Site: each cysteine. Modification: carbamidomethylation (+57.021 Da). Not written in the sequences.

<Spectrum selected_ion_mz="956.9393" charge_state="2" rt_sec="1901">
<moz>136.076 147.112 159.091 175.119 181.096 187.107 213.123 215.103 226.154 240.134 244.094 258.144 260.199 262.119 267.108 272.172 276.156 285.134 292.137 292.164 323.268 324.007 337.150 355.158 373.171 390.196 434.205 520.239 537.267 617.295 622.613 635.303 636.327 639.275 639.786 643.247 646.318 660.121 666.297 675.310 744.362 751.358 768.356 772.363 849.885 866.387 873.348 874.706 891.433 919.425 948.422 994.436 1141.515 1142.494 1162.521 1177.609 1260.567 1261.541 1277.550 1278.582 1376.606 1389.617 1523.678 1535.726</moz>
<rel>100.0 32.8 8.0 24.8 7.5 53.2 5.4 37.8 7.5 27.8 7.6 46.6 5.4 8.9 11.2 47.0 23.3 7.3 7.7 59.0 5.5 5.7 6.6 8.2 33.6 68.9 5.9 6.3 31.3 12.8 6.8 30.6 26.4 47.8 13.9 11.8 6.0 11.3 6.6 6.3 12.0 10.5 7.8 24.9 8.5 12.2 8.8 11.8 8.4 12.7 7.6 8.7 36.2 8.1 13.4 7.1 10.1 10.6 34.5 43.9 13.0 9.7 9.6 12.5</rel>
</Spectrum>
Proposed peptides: {"DVYKEHFQDDVFNEK": 0.99}
Elemental formula: C86H121N21O29 | Calculated monoisotopic mass: 1911.8639 Da | Mass error: +0.1 ppm | Intensity explained: 79% | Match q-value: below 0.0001 | Species: Homo sapiens | Order not fixed by the main ion series: D1-V2, K4-E5
Ion assignments:
imm(Y)	136.076
y3	390.196
int(YK)	292.164
a2	187.107
b10++	639.275
y2-H2O	258.144
y10	1278.582
b2	215.103
y9	1141.515
b10	1277.550
y3-NH3	373.171
y1	147.112
y4	537.267
b5	635.303
y5	636.327
b6	772.363
y2	276.156
y10++	639.786
b9	1162.521
b11	1376.606
b5-H2O	617.295
b7	919.425
y12	1535.726
y7	866.387
a6	744.362
int(EH)	267.108
y10-NH3	1261.541
y6	751.358
y10-H2O	1260.567
y11-H2O	1389.617
b12	1523.678
int(FN)	262.119
y8	994.436
y13++	849.885
a7	891.433
y12++	768.356
int(QD)	244.094
p-NH3++	948.422
int(HF)	285.134
y4-NH3	520.239

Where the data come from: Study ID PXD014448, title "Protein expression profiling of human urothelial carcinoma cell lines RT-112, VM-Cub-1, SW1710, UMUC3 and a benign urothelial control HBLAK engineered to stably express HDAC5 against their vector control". organism=Homo sapiens. Sample conditions: strain: SW1710; material: cultured cells; genotype: HDAC5 overexpression (lentiviral); health: urothelial carcinoma; medium: DMEM GlutaMAX with 10% fetal calf serum. The proteins had been digested by trypsin. The mass spectrometer used was Q Exactive, with HCD as the fragmentation method.